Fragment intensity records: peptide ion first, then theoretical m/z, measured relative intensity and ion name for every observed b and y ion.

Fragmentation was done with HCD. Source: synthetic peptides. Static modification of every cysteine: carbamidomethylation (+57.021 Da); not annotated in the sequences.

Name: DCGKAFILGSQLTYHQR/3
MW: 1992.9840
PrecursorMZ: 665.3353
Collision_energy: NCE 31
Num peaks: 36
175.119 490 y1+
220.622 120 y3++
276.065 210 b2+
302.154 40 y4++
303.178 160 y2+
333.086 40 b3+
352.677 120 y5++
409.219 120 y6++
440.236 330 y3+
453.231 50 b8++
461.181 50 b4+
473.249 50 y7++
481.742 90 b9++
516.765 130 y8++
525.258 90 b10++
532.218 100 b5+
545.275 210 y9++
601.817 170 y10++
603.300 549 y4+
658.359 100 y11++
679.287 260 b6+
696.353 50 b13++
704.347 999 y5+
767.412 180 y13++
792.371 480 b7+
817.432 559 y6+
846.414 60 b15++
859.970 130 y15++
905.455 130 b8+
945.490 190 y7+
962.476 110 b9+
1032.522 200 y8+
1049.508 100 b10+
1089.544 350 y9+
1177.567 70 b11+
1202.628 120 y10+

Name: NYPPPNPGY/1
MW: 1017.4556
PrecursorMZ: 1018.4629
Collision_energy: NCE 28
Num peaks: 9
278.114 10 b2+
336.155 70 y3+
375.166 50 b3+
472.219 10 b4+
547.251 50 y5+
644.304 270 y6+
683.315 30 b6+
741.357 999 y7+
904.420 30 y8+

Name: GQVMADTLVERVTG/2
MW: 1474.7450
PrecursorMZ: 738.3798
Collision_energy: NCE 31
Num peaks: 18
177.087 60 y2+
186.087 999 b2+
285.156 619 b3+
416.196 60 b4+
432.257 130 y4+
487.233 70 b5+
561.299 240 y5+
602.260 20 b6+
660.367 320 y6+
700.864 20 b13++
773.452 210 y7+
874.499 360 y8+
989.526 559 y9+
1060.563 659 y10+
1191.604 629 y11+
1200.604 40 b11+
1290.672 230 y12+
1299.673 40 b12+

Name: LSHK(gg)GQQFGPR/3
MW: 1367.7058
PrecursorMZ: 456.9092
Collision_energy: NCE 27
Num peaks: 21
175.119 80 y1+
201.123 90 b2+
238.634 40 y4++
272.172 130 y2+
319.174 40 b5++
329.193 749 y3+
338.182 110 b3+
383.204 190 b6++
447.233 240 b7++
476.262 999 y4+
516.273 100 y8++
520.767 40 b8++
549.278 40 b9++
580.320 40 b4+
584.802 180 y9++
604.320 390 y5+
628.318 500 y10++
637.342 40 b5+
765.400 140 b6+
789.400 120 y7+
893.459 40 b7+